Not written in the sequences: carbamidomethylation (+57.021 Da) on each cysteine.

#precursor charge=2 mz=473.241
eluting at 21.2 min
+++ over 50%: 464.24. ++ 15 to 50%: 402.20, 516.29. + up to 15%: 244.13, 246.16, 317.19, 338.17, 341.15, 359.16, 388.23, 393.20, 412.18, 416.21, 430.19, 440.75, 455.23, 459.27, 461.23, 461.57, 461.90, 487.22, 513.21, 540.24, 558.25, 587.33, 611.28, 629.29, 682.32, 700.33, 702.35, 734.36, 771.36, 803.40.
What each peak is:
- 246.16: y2
- 317.19: y3
- 388.23: y4
- 459.27: y5
- 516.29: y6
- 587.33: y7
- 702.35: y8
- 803.40: y9
- 402.20: y9^2
- 244.13: b3
- 359.16: b4
- 430.19: b5
- 487.22: b6
- 558.25: b7
- 629.29: b8
- 700.33: b9
- 771.36: b10
- 393.20: y9-H2O^2
- 341.15: b4-H2O
- 412.18: b5-H2O
- 540.24: b7-H2O
- 611.28: b8-H2O
- 682.32: b9-H2O
- 464.24: p-H2O^2
Shortlist:
#1 AATDAGAAAAR	99%
Modifications: none | Molecular formula: C37H64N14O15 | Bonds covered: 9 of 10 | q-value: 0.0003 | Observed mass: 944.467 Da | Order not shown by the fragments: none

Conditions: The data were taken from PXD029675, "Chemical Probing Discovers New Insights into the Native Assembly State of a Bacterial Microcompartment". The sample derives from Salmonella enterica subsp. enterica serovar Typhimurium str. LT2. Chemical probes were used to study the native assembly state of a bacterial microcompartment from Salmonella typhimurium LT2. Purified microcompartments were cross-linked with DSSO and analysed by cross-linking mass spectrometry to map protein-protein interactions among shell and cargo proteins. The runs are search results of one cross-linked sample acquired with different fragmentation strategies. Sample conditions: strain: LT2; treatment: DSSO cross-linker. For digestion, trypsin was used. Acquired on Orbitrap Fusion Lumos with CID.